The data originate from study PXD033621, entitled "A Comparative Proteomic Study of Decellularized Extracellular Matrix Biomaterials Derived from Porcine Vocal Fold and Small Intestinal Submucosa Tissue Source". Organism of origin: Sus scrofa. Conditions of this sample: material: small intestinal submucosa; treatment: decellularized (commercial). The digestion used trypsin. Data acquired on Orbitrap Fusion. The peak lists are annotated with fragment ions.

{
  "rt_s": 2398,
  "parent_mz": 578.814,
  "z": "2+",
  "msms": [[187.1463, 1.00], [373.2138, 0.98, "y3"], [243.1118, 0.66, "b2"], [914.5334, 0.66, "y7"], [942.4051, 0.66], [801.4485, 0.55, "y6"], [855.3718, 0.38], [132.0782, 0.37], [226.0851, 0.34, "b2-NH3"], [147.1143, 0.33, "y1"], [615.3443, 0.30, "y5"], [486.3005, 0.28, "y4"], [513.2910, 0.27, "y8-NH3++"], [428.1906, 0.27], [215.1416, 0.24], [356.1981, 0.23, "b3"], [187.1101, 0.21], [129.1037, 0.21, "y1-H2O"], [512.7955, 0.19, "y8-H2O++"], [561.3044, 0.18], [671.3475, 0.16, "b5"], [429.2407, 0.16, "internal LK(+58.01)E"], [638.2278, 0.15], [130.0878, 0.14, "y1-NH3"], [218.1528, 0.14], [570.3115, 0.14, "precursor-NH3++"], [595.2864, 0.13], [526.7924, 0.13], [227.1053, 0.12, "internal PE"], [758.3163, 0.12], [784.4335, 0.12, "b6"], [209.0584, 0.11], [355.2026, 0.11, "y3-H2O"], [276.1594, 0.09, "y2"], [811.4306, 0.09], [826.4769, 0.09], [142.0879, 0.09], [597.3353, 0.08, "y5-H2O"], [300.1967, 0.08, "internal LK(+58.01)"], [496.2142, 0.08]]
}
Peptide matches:
- NQLK(+58.01)ELPEK (prob. 0.75)
- something else (prob. 0.25)
Neutral mass: 1155.613 Da